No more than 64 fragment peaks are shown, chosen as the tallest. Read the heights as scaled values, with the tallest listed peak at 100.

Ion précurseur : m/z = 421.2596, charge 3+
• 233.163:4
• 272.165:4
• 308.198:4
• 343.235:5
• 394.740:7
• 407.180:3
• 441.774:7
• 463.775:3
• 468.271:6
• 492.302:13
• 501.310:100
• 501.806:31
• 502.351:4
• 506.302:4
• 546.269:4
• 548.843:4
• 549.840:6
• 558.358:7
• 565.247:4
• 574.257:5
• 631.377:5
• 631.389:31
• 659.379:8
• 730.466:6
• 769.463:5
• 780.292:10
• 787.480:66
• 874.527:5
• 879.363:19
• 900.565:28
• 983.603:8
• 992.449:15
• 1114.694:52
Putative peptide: FITLGVEKRAK
Reliability: 0.99
PTMs: none
Chemical formula: C58H100N16O15
Calculated mass: 1260.7554 Da
Mass error: +1.2 ppm
Intensity explained: 69%
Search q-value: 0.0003
Source protein: Capsid and scaffold protein (A0A6M4B771)
Measured neutral mass: 1260.757 Da
Residues the ladder does not order: K8-K11
Labelled peaks: a2 233.163, y8-H2O^2 441.774, y9-H2O^2 492.302, y9^2 501.310, y4 502.351, y10-H2O^2 548.843, b6 631.377, y5 631.389, y6 730.466, y7-H2O 769.463, y7 787.480, y8 900.565, y9-H2O 983.603, y10 1114.694

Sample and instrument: Proteins extracted in SDT buffer at 95°C, FASP digestion with trypsin, peptides extracted with formic acid/acetonitrile into PEG-preloaded vials; nanoLC (RSLC, 2-column, 108 min) DDA on timsTOF HT. Enzyme: trypsin. Acquired on timsTOF HT.